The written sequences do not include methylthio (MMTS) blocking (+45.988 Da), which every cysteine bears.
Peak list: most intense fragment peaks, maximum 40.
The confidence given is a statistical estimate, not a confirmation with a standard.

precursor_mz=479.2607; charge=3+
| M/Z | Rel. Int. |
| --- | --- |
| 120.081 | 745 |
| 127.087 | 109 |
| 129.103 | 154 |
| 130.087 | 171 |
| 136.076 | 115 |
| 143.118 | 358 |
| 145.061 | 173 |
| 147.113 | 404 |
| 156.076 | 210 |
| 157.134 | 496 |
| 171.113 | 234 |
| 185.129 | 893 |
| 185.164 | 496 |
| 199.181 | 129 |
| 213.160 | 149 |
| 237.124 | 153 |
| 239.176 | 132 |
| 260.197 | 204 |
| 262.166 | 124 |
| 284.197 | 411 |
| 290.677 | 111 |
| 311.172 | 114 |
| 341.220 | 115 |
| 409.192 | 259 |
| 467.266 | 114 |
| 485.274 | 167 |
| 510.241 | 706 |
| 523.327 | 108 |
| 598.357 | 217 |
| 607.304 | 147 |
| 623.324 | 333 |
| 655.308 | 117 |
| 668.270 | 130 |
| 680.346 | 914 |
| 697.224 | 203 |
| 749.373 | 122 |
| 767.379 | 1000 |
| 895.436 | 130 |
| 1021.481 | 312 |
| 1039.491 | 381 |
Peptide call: IAVIGSGASGLTCIK
Posterior probability: 0.99
Intensity explained: 76%
Backbone bonds with an ion: 12 of 14
Protein: Flavin-containing monooxygenase 5 (Fmo5, Q8K4C0)
Location: 6-20
Protein's organism: Rattus norvegicus
Annotation:
y1-18	129.103
y1-17	130.087
int(AV-28)	143.118
int(GS)	145.061
y1	147.113
a2	157.134
int(AV)	171.113
b2	185.129
int(VI-28)	185.164
int(VI)	213.160
y2	260.197
b3	284.197
int(AVIG)	341.220
y3	409.192
y4	510.241
b6-18	523.327
b7	598.357
y5	623.324
y6	680.346
y7-18	749.373
y7	767.379
y9	895.436
y11-18	1021.481
y11	1039.491

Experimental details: The specimen is from Rattus norvegicus. Protease for the digest: trypsin. Measured on Orbitrap Exploris 480 (HCD).